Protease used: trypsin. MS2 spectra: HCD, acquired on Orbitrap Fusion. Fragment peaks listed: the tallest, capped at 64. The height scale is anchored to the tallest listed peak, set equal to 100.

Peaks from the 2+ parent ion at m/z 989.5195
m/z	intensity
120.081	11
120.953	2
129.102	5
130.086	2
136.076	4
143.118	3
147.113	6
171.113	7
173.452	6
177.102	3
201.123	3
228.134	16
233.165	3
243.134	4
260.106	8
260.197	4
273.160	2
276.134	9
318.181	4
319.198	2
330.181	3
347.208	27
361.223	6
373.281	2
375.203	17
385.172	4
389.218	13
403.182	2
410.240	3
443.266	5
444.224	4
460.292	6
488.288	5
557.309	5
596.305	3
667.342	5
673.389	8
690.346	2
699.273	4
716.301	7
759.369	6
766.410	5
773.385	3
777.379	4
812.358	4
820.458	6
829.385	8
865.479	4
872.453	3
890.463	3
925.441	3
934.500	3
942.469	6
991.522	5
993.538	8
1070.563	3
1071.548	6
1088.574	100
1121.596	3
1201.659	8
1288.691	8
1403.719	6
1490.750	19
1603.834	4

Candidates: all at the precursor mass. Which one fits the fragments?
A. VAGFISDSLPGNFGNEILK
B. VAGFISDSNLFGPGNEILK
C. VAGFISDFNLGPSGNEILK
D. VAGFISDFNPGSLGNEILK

A
A count of matched b and y ions gives 20 for A, 15 for B, 13 for C and 13 for D.

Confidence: 99%
Labelled peaks:
- y1, 147.113
- y2, 260.197
- y3, 373.281
- y6, 673.389
- y7, 820.458
- y8, 934.500
- y9, 991.522
- y10, 1088.574
- y11, 1201.659
- y12, 1288.691
- y13, 1403.719
- y14, 1490.750
- y15, 1603.834
- b2, 171.113
- b3, 228.134
- b4, 375.203
- b5, 488.288
- b7, 690.346
- b8, 777.379
- b9, 890.463
- y1-H2O, 129.102
- y1-NH3, 130.086
- y10-H2O, 1070.563
- y10-NH3, 1071.548
- b6-H2O, 557.309
- b8-H2O, 759.369
- b9-H2O, 872.453
- a2, 143.118
- a4, 347.208
- a5, 460.292
- int. IS, 201.123
- int. EI, 243.134
- int. AGF, 276.134
- int. GFI, 318.181
- int. AGFI, 389.218
- int. ISDS, 403.182
- imm. F, 120.081